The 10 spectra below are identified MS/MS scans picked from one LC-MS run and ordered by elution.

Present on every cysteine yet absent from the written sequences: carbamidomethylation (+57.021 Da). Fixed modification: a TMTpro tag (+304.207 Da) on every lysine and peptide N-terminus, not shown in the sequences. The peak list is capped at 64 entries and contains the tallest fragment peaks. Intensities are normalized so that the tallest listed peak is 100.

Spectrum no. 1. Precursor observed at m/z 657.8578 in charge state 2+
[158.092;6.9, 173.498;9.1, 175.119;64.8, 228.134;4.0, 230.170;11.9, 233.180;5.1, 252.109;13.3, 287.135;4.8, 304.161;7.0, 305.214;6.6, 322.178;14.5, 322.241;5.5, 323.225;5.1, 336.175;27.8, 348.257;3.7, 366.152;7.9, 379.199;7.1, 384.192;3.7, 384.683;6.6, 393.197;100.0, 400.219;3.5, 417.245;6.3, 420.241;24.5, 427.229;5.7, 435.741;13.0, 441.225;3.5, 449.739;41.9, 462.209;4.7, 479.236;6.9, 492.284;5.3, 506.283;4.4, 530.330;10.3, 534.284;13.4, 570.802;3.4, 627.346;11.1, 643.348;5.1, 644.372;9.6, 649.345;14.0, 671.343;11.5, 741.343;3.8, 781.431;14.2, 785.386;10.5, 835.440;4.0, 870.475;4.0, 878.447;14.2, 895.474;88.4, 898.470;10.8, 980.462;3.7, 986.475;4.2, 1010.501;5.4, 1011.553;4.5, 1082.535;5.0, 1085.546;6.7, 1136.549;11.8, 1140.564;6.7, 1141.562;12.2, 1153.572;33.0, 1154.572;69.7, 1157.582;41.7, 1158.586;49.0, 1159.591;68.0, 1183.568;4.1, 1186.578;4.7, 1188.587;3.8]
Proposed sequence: DNHNLIER
Conf.: 99%
Calculated monoisotopic mass: 1313.7013 Da
Bond coverage: 7 of 7
Identified fragments:
158.092	y1-NH3
175.119	y1
228.134	int(NL)
252.109	int(NH)
287.135	y2-NH3
304.161	y2
305.214	whole tag
366.152	int(NHN)
384.192	b4-H2O²⁺
384.683	b4-NH3²⁺
393.197	b4²⁺
400.219	y3-NH3
417.245	y3
420.241	b1
441.225	b5-NH3²⁺
449.739	b5²⁺
479.236	int(NHNL)
506.283	b6²⁺
530.330	y4
534.284	b2
570.802	b7²⁺
627.346	y5-NH3
643.348	a3
644.372	y5
649.345	precursor-NH3²⁺
671.343	b3
781.431	y6
785.386	b4
870.475	a5
878.447	y7-NH3
895.474	y7
898.470	b5
1011.553	b6

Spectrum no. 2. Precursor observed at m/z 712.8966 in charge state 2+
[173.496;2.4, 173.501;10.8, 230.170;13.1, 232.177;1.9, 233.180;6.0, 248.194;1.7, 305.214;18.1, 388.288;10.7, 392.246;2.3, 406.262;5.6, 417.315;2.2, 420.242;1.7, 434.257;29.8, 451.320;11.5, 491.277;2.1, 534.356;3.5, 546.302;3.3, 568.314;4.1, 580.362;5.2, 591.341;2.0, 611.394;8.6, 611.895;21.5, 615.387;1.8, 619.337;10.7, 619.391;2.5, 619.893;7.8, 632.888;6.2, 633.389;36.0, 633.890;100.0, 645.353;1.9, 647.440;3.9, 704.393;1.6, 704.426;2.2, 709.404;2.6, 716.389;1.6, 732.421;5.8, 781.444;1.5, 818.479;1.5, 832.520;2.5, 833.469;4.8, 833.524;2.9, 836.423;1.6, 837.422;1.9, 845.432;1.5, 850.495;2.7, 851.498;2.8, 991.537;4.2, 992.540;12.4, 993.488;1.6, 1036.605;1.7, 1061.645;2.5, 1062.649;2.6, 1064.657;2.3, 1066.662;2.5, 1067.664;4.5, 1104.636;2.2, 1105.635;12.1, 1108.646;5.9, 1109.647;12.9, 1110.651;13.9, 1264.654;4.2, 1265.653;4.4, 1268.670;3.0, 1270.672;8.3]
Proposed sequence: EPNAEEK
Conf.: 90%
Calculated monoisotopic mass: 1423.7804 Da
Bond coverage: 5 of 6
Identified fragments:
305.214	whole tag
406.262	a1
434.257	b1
451.320	y1
580.362	y2
645.353	b3
709.404	y3
716.389	b4
845.432	b5
991.537	y6

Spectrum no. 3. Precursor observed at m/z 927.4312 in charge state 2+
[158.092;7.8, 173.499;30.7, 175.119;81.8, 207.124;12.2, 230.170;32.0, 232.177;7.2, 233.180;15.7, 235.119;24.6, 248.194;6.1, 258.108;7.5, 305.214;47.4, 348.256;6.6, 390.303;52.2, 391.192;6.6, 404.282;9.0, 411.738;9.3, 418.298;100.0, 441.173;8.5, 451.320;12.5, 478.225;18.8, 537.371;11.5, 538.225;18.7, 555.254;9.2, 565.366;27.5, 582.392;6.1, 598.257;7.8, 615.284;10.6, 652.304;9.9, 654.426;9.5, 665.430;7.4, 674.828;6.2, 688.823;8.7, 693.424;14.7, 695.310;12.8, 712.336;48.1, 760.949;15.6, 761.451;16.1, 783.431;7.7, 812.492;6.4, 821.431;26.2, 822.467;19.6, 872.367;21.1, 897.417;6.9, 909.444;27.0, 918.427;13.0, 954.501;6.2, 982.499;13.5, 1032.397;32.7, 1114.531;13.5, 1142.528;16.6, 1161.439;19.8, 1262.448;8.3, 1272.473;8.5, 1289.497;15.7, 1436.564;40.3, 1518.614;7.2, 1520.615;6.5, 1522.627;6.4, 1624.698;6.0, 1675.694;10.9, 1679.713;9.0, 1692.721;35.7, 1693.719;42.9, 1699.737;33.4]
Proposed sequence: LFQECCPHSTDR
Conf.: 99%
Calculated monoisotopic mass: 1852.8521 Da
Bond coverage: 10 of 11
Identified fragments:
158.092	y1-NH3
175.119	y1
207.124	int(PH-CO)
235.119	int(PH)
258.108	int(QE)
305.214	whole tag
390.303	a1
391.192	y3
418.298	b1
441.173	int(HSTD)
478.225	y4
537.371	a2
538.225	int(PHSTD)
565.366	b2
598.257	y5-NH3
615.284	y5
665.430	a3
688.823	b8²⁺
693.424	b3
695.310	y6-NH3
712.336	y6
822.467	b4
872.367	y7
918.427	precursor-H2O²⁺
954.501	a5
982.499	b5
1032.397	y8
1114.531	a6
1142.528	b6
1161.439	y9
1272.473	y10-NH3
1289.497	y10
1436.564	y11

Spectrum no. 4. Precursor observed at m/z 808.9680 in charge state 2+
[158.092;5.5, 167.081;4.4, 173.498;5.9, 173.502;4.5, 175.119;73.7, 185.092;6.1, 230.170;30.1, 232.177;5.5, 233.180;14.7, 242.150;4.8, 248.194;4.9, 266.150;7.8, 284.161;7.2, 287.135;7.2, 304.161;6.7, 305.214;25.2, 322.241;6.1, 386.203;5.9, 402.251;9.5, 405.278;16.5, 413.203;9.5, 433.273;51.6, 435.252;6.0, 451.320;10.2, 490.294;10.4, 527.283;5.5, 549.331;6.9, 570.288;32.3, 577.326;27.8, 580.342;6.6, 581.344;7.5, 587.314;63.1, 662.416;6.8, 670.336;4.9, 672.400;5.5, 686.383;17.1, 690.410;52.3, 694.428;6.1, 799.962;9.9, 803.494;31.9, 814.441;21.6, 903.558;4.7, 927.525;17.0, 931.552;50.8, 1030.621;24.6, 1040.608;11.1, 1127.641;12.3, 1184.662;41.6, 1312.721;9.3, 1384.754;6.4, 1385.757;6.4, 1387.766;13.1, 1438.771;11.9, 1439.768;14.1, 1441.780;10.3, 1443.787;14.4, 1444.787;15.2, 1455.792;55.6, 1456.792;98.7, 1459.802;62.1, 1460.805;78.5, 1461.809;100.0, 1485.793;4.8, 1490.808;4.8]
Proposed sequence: QGSLIQVPSVER
Conf.: 99%
Calculated monoisotopic mass: 1615.9218 Da
Bond coverage: 9 of 11
Identified fragments:
158.092	y1-NH3
167.081	int(PS-H2O)
175.119	y1
185.092	int(PS)
242.150	int(IQ)
266.150	int(VPS-H2O)
284.161	int(VPS)
287.135	y2-NH3
304.161	y2
305.214	whole tag
386.203	y3-NH3
405.278	a1
413.203	int(PSVE)
433.273	b1
490.294	b2
549.331	a3
570.288	y5-NH3
577.326	b3
587.314	y5
662.416	a4
672.400	b4-H2O
686.383	y6
690.410	b4
799.962	precursor-H2O²⁺
803.494	b5
814.441	y7
903.558	a6
927.525	y8
931.552	b6
1030.621	b7
1040.608	y9
1127.641	y10
1184.662	y11

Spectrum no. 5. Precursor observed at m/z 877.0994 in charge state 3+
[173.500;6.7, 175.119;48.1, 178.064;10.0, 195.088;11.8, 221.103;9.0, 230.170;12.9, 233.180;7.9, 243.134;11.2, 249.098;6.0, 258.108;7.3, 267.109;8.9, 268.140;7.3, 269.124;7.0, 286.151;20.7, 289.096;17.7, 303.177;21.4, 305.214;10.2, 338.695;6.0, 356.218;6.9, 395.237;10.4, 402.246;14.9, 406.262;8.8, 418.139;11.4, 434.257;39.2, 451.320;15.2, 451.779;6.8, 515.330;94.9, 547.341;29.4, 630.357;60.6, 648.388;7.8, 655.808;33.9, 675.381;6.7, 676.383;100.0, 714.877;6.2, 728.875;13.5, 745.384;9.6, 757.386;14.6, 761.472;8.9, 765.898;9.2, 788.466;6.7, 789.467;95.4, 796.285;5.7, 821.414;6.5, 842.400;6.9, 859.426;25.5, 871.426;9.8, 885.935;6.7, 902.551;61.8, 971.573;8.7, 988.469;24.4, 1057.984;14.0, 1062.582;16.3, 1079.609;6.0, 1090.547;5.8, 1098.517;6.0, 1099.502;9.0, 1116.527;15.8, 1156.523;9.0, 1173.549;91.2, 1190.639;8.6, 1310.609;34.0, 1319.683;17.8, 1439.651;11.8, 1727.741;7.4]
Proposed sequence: EIELLCQEHGQENDDLVQR
Conf.: 99%
Calculated monoisotopic mass: 2628.2774 Da
Bond coverage: 18 of 18
Identified fragments:
175.119	y1
195.088	int(HG)
243.134	int(IE)
249.098	int(EH-H2O)
258.108	int(QE)
267.109	int(EH)
286.151	y2-NH3
289.096	int(CQ)
303.177	y2
305.214	whole tag
356.218	int(IEL)
402.246	y3
406.262	a1
418.139	int(CQE)
434.257	b1
515.330	y4
547.341	b2
630.357	y5
648.388	a3
655.808	y11²⁺
676.383	b3
728.875	b9²⁺
745.384	y6
757.386	b10²⁺
761.472	a4
789.467	b4
821.414	b11²⁺
842.400	y7-NH3
859.426	y7
871.426	precursor-NH3³⁺
885.935	b12²⁺
902.551	b5
988.469	y8
1057.984	b15²⁺
1062.582	b6
1098.517	y18²⁺
1099.502	y9-NH3
1116.527	y9
1156.523	y10-NH3
1173.549	y10
1190.639	b7
1310.609	y11
1319.683	b8
1439.651	y12
1727.741	y14

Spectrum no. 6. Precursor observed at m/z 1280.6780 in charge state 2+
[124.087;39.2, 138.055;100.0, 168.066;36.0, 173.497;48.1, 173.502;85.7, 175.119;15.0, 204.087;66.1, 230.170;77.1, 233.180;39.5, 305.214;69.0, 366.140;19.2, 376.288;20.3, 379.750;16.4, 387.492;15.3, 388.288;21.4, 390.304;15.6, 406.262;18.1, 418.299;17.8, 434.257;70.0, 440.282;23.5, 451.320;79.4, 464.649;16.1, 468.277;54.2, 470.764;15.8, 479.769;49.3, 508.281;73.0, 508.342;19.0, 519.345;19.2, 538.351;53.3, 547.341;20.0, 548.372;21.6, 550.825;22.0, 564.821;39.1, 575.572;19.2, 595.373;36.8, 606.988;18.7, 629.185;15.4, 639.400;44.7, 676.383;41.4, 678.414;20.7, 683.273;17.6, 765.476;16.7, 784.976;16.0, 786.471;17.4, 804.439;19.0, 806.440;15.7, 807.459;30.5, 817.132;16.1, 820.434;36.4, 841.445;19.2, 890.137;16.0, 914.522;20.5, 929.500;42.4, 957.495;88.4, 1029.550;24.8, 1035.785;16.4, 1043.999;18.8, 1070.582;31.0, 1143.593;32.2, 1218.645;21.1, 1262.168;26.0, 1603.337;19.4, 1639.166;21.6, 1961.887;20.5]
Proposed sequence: EIESGHIFTVNDQFTSK
Conf.: 99%
Calculated monoisotopic mass: 2559.3466 Da
Bond coverage: 13 of 16
Identified fragments:
305.214	whole tag
406.262	a1
434.257	b1
451.320	y1
519.345	a2
538.351	y2
547.341	b2
639.400	y3
676.383	b3
786.471	y4
820.434	b5
914.522	y5
929.500	a6
957.495	b6
1029.550	y6
1070.582	b7
1143.593	y7

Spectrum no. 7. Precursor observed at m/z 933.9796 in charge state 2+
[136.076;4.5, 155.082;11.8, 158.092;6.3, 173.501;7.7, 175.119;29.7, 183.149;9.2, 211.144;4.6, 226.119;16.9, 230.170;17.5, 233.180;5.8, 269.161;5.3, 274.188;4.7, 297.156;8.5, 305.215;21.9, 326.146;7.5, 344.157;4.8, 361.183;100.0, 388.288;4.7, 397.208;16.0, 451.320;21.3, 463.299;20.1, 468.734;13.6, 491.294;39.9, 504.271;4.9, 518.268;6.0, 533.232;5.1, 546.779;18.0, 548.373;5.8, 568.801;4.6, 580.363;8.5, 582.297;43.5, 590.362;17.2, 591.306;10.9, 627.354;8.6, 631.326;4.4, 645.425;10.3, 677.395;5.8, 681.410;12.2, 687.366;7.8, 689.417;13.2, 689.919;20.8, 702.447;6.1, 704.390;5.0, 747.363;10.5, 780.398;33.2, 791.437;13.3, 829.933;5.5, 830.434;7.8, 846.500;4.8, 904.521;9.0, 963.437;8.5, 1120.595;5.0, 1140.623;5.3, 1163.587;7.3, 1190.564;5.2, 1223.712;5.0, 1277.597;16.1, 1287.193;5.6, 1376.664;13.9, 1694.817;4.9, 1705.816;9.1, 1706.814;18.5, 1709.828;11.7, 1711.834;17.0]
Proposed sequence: WVSNISETLGDGER
Conf.: 99%
Calculated monoisotopic mass: 1865.9444 Da
Bond coverage: 9 of 13
Identified fragments:
158.092	y1-NH3
175.119	y1
305.215	whole tag
344.157	y3-NH3
361.183	y3
463.299	a1
491.294	b1
533.232	y5
590.362	b2
677.395	b3
747.363	y7
791.437	b4
904.521	b5
963.437	y9
1120.595	b7
1190.564	y11
1277.597	y12
1376.664	y13

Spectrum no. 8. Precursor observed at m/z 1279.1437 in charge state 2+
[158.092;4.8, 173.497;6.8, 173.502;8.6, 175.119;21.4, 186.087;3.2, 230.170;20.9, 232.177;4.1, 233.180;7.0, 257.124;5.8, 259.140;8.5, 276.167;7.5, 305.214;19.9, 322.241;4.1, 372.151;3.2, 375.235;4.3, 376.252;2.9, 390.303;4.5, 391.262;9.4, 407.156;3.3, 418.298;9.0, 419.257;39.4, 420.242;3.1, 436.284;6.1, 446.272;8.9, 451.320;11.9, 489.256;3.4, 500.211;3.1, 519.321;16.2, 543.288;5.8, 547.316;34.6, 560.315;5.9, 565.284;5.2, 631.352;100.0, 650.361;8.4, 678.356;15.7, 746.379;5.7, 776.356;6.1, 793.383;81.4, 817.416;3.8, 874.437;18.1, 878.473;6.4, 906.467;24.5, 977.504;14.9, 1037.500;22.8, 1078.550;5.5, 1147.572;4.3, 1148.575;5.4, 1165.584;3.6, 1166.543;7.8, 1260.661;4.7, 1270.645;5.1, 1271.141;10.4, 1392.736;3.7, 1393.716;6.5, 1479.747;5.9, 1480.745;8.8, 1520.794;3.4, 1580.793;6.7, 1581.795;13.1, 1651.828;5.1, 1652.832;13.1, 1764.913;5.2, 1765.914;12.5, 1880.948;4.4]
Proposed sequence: NQMDIATSLLEYGADANAVTR
Conf.: 99%
Calculated monoisotopic mass: 2556.2815 Da
Bond coverage: 19 of 20
Identified fragments:
158.092	y1-NH3
175.119	y1
186.087	int(AN)
257.124	int(ANA)
259.140	y2-NH3
276.167	y2
305.214	whole tag
372.151	int(ADAN)
375.235	y3
391.262	a1
407.156	int(YGAD)
419.257	b1
446.272	y4
519.321	a2
543.288	y5-NH3
547.316	b2
560.315	y5
631.352	y6
650.361	a3
678.356	b3
746.379	y7
776.356	b4-NH3
793.383	b4
817.416	y8
874.437	y9
878.473	a5
906.467	b5
977.504	b6
1037.500	y10
1078.550	b7
1147.572	b8-H2O
1148.575	b8-H2O M+1
1165.584	b8
1166.543	y11
1260.661	b9-H2O
1270.645	precursor-NH3²⁺
1271.141	precursor-NH3²⁺ M+1
1479.747	y14
1480.745	y14 M+1
1520.794	b11
1580.793	y15
1651.828	y16
1764.913	y17

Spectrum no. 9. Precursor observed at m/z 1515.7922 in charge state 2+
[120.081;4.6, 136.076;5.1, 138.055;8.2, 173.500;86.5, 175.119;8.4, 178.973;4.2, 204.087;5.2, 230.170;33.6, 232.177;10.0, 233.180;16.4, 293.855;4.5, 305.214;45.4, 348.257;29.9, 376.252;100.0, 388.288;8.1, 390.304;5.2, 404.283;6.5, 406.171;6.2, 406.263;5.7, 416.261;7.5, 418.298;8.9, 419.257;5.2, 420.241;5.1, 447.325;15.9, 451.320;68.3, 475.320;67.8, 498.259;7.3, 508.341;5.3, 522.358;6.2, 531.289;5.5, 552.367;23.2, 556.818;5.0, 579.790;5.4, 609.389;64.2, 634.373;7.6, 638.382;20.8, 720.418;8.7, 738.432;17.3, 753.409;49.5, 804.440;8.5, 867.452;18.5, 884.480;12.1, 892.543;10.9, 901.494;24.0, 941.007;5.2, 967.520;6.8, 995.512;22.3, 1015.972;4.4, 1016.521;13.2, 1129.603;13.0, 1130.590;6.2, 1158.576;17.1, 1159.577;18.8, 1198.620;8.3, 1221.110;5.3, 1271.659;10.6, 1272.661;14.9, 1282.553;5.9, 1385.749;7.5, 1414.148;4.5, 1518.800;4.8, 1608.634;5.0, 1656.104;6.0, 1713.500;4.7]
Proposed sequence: AVYDNQYLLETSSLLDYEGTK
Conf.: 99%
Calculated monoisotopic mass: 3029.5730 Da
Bond coverage: 15 of 20
Identified fragments:
136.076	Y immonium
305.214	whole tag
348.257	a1
376.252	b1
406.171	int(NQY)
447.325	a2
451.320	y1
475.320	b2
552.367	y2
609.389	y3
638.382	b3
720.418	y4-H2O
738.432	y4
753.409	b4
867.452	b5
901.494	y5
967.520	a6
995.512	b6
1016.521	y6
1129.603	y7
1130.590	y17-H2O²⁺
1158.576	b7
1159.577	b7 M+1
1271.659	b8
1272.661	b8 M+1

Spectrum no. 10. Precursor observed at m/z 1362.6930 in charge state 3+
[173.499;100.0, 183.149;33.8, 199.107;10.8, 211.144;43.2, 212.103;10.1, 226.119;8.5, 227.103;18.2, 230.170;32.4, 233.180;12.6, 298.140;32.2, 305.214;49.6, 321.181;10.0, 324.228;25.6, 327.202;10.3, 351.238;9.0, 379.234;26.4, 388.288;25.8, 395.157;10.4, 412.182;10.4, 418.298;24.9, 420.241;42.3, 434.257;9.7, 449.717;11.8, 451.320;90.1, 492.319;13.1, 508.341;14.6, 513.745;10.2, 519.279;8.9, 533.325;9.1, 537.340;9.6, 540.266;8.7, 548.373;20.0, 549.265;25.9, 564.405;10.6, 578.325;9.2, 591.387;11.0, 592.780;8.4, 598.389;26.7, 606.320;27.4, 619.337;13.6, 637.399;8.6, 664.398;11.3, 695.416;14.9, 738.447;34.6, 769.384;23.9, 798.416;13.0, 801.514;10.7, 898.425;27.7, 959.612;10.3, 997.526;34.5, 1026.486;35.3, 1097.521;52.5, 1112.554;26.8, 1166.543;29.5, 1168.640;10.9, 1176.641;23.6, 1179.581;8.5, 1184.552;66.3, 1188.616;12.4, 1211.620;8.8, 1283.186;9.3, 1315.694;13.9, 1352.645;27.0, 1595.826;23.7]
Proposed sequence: DWYEQASPAPLLVNPEALEPSLSVNGSDGM[+15.9949]FK
Conf.: 90%
Calculated monoisotopic mass: 4085.0589 Da
Bond coverage: 10 of 31
Identified fragments:
298.140	int(PEA)
305.214	whole tag
324.228	int(PLL)
327.202	int(LVN)
379.234	int(PAPL)
412.182	int(NPEA)
420.241	b1
451.320	y1
492.319	int(PAPLL)
537.340	int(PLLVN)
540.266	int(PEALE)
578.325	a2
591.387	int(PAPLLV)
598.389	y2
606.320	b2
738.447	y4-CH4SO
769.384	b3
898.425	b4
997.526	y7-CH4SO
1026.486	b5
1097.521	b6
1166.543	b7-H2O
1184.552	b7
1352.645	b9

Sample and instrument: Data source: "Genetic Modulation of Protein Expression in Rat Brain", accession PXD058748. Taxonomy: Rattus norvegicus. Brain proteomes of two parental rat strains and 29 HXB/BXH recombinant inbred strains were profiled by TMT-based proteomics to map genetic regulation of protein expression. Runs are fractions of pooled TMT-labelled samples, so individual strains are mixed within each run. Recorded for this sample: material: whole brain. The peptides come from proteins digested with trypsin. The fragmentation method was HCD, and the measurements were made on Orbitrap Fusion.